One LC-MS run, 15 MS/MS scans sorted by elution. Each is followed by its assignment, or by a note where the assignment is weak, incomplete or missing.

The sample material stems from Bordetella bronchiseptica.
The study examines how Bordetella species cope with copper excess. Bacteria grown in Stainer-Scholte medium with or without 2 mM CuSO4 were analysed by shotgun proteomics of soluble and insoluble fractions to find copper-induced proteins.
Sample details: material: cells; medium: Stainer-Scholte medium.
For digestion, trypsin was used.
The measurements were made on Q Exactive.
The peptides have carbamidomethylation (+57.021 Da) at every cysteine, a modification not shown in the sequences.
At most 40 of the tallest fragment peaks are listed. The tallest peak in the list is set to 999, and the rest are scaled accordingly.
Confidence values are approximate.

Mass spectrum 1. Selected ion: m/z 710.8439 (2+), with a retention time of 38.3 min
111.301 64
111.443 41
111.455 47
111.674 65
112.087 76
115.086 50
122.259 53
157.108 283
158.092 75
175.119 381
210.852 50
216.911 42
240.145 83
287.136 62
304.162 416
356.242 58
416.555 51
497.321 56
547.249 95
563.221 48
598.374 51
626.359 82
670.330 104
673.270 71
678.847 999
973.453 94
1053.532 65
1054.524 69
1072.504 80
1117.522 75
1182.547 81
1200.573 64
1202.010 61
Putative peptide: RQVLEASM[+15.9949]GEER (90%)
What each peak is: 678.847: p-CH4SO++, 304.162: y2, 175.119: y1, 157.108: y1-H2O, 973.453: y9-CH4SO, 626.359: b5, 112.087: R-NH3 immonium, 1117.522: b10, 158.092: y1-NH3, 1053.532: b10-CH4SO, 287.136: y2-NH3, 356.242: a3, 497.321: b4

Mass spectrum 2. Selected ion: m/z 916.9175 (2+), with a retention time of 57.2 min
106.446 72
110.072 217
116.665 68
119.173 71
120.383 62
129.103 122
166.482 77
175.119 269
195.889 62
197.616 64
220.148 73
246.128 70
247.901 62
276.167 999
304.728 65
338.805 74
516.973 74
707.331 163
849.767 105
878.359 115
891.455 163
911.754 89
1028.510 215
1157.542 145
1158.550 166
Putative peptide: IM[+15.9949]DYHEHAIGTGTDTR (90%)
What each peak is: 276.167: y2, 175.119: y1, 110.072: H immonium, 1028.510: y10, 1158.550: y11 isotope, 707.331: y7, 891.455: y9, 1157.542: y11

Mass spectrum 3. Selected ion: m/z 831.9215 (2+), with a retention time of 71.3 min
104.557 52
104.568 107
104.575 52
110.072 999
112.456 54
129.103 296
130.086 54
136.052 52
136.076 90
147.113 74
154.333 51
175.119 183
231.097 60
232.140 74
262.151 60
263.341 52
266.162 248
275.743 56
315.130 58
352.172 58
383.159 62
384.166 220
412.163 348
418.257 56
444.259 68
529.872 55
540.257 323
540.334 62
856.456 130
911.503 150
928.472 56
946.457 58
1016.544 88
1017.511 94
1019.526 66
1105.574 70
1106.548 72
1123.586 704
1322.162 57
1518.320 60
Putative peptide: [-17.0265]-QYHKPDGGTLTLHGR (90%)
What each peak is: 110.072: H immonium, 1123.586: y11, 412.163: b3, 540.257: b4, 266.162: internal HK, 384.166: a3, 175.119: y1, 911.503: y9, 136.076: Y immonium, 232.140: y2, 1105.574: y11-H2O, 352.172: y3-NH3

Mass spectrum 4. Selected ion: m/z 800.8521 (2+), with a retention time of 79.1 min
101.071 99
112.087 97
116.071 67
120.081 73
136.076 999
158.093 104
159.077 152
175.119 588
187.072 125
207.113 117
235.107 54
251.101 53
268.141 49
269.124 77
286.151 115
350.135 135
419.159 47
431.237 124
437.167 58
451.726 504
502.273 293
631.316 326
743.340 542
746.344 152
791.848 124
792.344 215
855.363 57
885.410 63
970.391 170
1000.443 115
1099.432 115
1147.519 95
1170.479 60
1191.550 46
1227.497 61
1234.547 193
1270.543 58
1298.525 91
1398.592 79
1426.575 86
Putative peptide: DAYSFDRDEAGAQR (99%)
What each peak is: 136.076: Y immonium, 175.119: y1, 743.340: y13++, 451.726: y8++, 631.316: y6, 502.273: y5, 792.344: p-NH3++, 1234.547: y11-NH3, 970.391: b8, 159.077: a2, 746.344: y7, 350.135: b3, 187.072: b2, 791.848: p-H2O++, 431.237: y4, 207.113: internal AY-CO, 286.151: y2-NH3, 1099.432: b9, 1000.443: y9-NH3, 158.093: y1-NH3, 101.071: Q immonium, 112.087: R-NH3 immonium, 1147.519: y10-NH3, 1298.525: b12, 1426.575: b13, 1398.592: a13, 120.081: F immonium, 885.410: y8-NH3, 1227.497: b11, 1170.479: b10, 437.167: b4, 1270.543: a12, 855.363: b7, 235.107: internal AY, 251.101: internal YS, 419.159: b4-H2O

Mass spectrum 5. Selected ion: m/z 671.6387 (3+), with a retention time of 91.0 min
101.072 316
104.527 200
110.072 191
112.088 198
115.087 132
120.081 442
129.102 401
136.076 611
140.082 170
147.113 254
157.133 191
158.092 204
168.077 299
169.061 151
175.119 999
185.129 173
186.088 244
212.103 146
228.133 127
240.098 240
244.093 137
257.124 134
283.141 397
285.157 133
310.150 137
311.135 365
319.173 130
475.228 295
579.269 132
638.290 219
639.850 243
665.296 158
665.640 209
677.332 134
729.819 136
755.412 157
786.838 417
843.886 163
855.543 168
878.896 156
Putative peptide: QGAALNEGDRDTFYGGGER (99%)
What each peak is: 175.119: y1, 136.076: Y immonium, 120.081: F immonium, 786.838: y14++, 311.135: b4-NH3, 101.072: a1, 168.077: b2-H2O, 475.228: y5, 186.088: b2, 240.098: b3-NH3, 638.290: y6, 665.640: p-H2O+++, 158.092: a2, 112.088: R-NH3 immonium, 157.133: internal AL-CO, 185.129: internal AL, 665.296: y12++, 878.896: y16++, 169.061: b2-NH3, 244.093: internal NE, 310.150: b4-H2O, 729.819: y13++, 257.124: b3, 579.269: y10++, 228.133: internal LN

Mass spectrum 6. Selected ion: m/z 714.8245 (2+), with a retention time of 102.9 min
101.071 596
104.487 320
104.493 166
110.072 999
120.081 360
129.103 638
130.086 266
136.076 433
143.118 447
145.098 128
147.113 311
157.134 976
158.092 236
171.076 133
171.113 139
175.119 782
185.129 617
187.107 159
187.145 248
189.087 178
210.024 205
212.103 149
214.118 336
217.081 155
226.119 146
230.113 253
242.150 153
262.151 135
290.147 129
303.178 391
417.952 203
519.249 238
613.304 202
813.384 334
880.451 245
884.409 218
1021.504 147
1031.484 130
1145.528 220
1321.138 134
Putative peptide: SEQGM[+15.9949]TLFTDAGR (90%)
What each peak is: 175.119: y1, 101.071: Q immonium, 303.178: y3, 120.081: F immonium, 880.451: y8, 519.249: y5, 158.092: y1-NH3, 189.087: a2, 217.081: b2
Probable co-eluting peptide: AIVNFAAESHVDR, 2+, precursor 714.86. Ions: 185.129: b2, 290.147: y2, 613.304: y5, 813.384: y7, 1031.484: y9, 1145.528: y10

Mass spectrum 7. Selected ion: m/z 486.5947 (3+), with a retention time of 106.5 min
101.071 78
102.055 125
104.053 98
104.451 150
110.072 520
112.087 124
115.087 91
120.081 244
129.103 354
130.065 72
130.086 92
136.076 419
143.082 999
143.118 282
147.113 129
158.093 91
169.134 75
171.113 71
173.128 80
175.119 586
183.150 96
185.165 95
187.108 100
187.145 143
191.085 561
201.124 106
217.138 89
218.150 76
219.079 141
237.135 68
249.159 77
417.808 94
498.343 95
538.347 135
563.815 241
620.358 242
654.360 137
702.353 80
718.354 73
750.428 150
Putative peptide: SMLYGRPDLLHR (90%)
What each peak is: 175.119: y1, 191.085: a2, 110.072: H immonium, 136.076: Y immonium, 620.358: y10++, 563.815: y9++, 750.428: y6, 219.079: b2, 538.347: y4, 112.087: R-NH3 immonium, 104.053: M immonium, 158.093: y1-NH3

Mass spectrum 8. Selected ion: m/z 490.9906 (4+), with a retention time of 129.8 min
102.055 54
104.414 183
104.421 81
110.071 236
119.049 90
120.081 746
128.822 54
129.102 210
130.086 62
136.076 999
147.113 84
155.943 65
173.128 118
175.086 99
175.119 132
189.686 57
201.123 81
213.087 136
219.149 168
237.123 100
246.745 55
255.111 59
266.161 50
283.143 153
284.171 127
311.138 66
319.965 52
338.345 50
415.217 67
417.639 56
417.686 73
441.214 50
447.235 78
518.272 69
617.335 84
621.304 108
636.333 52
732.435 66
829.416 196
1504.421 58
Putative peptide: KSEGGYTYFVPDVAYHK (90%)
What each peak is: 136.076: Y immonium, 120.081: F immonium, 110.071: H immonium, 129.102: y1-H2O, 829.416: y7, 283.143: internal YF-CO, 213.087: internal PD, 284.171: y2, 147.113: y1, 617.335: y5, 447.235: y3, 518.272: y4, 415.217: y7++, 311.138: internal YF, 130.086: y1-NH3, 102.055: E immonium, 441.214: b5-H2O, 266.161: y2-H2O

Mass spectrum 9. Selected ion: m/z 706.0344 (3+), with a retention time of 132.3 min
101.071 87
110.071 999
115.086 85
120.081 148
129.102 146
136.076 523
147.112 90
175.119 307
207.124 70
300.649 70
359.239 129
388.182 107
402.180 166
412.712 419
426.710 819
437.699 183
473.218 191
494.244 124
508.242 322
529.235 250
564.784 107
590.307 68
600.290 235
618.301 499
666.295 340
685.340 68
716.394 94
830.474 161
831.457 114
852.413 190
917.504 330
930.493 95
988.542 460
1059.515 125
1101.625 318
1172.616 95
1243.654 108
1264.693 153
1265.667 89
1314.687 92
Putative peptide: RGMVSSPHYLASGSGLEVLR (90%)
What each peak is: 110.071: H immonium, 426.710: b8++, 136.076: Y immonium, 618.301: b6, 988.542: y10, 917.504: y9, 508.242: b9++, 1101.625: y11, 175.119: y1, 600.290: b6-H2O, 852.413: b8, 830.474: y8, 1264.693: y12, 564.784: b10++, 300.649: b6-H2O++, 590.307: a6
Probable co-eluting peptide: ARGEDHHAAIEVDLEDALR, 3+, precursor 706.35. Ions: 359.239: y3, 529.235: b5, 666.295: b6, 716.394: y6, 930.493: y8, 1172.616: y10, 1243.654: y11, 1314.687: y12

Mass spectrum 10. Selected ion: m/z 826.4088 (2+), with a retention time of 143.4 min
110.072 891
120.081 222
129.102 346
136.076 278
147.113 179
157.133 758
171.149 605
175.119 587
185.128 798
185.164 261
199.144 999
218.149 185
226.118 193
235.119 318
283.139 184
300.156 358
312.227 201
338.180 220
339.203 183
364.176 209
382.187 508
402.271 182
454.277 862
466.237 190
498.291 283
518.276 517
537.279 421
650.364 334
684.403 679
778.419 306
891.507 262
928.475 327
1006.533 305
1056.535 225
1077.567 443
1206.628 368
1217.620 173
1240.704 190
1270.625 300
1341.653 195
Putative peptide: FPHPQLMPADPVM[+15.9949]R (55%); or something unlisted (45%)
What each peak is: 110.072: H immonium, 454.277: y4-CH4SO, 175.119: y1, 518.276: y4, 382.187: b3, 1206.628: y11-CH4SO, 1270.625: y11, 120.081: F immonium, 364.176: b3-H2O, 466.237: b8-NH3++, 339.203: internal PQL
Probable co-eluting peptide: VVIADVQDEPGQALAK, 2+, precursor 826.94. Ions: 147.113: y1, 199.144: b2, 218.149: y2, 312.227: b3, 402.271: y4, 498.291: b5, 684.403: y7, 928.475: y9, 1056.535: y10

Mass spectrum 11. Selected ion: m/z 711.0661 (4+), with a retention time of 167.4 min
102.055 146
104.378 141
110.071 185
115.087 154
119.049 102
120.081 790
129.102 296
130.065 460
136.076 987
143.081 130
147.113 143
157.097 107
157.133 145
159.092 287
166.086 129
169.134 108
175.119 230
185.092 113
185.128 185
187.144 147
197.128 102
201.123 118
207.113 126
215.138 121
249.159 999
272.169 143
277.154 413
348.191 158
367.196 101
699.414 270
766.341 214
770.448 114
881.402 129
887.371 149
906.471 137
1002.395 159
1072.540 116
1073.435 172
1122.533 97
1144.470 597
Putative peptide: VM[+15.9949]ENGEWTLFSPSDCPDLHDKYGK (60%); or something unlisted (40%)
What each peak is: 136.076: Y immonium, 120.081: F immonium, 129.102: y1-H2O, 159.092: W immonium, 766.341: y13++, 110.071: H immonium, 102.055: E immonium, 147.113: y1, 1072.540: y9, 367.196: y3
Probable co-eluting peptide: YIAADFEECFR, 2+, precursor 710.81. Ions: 175.119: y1, 277.154: b2, 348.191: b3, 887.371: y6, 1002.395: y7, 1073.435: y8, 1144.470: y9

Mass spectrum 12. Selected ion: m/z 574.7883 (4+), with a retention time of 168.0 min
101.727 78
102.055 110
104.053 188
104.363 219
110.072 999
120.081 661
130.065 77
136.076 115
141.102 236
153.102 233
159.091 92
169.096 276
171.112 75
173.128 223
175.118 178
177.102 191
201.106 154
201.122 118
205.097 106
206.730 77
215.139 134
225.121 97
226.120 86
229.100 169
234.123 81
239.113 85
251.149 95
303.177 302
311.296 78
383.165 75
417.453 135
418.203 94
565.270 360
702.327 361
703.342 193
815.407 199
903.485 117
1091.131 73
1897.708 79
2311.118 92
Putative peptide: APMMSIHTVAAGGGSILHFDGAR (90%)
What each peak is: 110.072: H immonium, 120.081: F immonium, 702.327: y6, 565.270: y5, 303.177: y3, 169.096: b2, 141.102: a2, 173.128: internal SI-CO, 815.407: y7, 104.053: M immonium, 175.118: y1, 229.100: internal PM, 201.106: internal PM-CO, 201.122: internal SI, 251.149: internal IH, 418.203: y4, 239.113: internal HT, 171.112: internal VA

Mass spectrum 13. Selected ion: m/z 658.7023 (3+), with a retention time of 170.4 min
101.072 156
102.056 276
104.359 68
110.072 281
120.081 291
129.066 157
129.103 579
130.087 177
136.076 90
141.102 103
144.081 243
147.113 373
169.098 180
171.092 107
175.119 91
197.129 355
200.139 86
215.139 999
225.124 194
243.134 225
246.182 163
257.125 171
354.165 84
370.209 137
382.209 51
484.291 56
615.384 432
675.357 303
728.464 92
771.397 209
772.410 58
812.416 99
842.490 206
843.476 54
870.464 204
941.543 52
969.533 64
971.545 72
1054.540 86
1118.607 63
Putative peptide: EIELKDKFENIGAQLVK (90%)
What each peak is: 215.139: a2, 129.103: y1-H2O, 615.384: y6, 147.113: y1, 120.081: F immonium, 102.056: a1, 243.134: b2, 225.124: b2-H2O, 130.087: y1-NH3, 257.125: internal GAQ, 246.182: y2, 129.066: internal GA, 101.072: Q immonium, 370.209: internal IGAQ, 728.464: y7, 354.165: b3-H2O, 971.545: y9, 1118.607: y10

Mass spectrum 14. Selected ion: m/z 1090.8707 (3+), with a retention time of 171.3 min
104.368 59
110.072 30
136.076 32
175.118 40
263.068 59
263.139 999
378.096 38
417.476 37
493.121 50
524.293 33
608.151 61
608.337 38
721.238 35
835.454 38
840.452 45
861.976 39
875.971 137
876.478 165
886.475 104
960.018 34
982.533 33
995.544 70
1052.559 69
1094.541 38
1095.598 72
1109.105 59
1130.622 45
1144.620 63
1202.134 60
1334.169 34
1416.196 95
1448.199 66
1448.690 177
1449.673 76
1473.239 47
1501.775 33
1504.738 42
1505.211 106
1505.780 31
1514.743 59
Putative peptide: APAQRPAAAPQRPAPQAAPAANLADM[+15.9949]DDDIPF (90%)
What each peak is: 263.139: y2, 1448.690: b29++ isotope, 876.478: b18++ isotope, 875.971: b18++, 995.544: b21++, 1052.559: b22++, 1448.199: b29++, 1144.620: b24++, 1202.134: b25++, 1109.105: b23++, 263.068: internal DM[+15.9949], 493.121: internal DM[+15.9949]DD, 840.452: b17++, 1504.738: b30++, 378.096: internal DM[+15.9949]D, 608.337: b12++, 960.018: b20++, 524.293: b5

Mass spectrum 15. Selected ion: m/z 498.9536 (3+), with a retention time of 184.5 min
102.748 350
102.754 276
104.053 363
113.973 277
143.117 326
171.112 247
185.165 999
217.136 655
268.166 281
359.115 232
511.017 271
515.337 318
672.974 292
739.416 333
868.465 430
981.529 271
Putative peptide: IVGLMIESHLLGGR (90%)
What each peak is: 185.165: a2, 868.465: y8, 104.053: M immonium, 739.416: y7, 143.117: internal GL-CO, 515.337: y5, 981.529: y9, 171.112: internal GL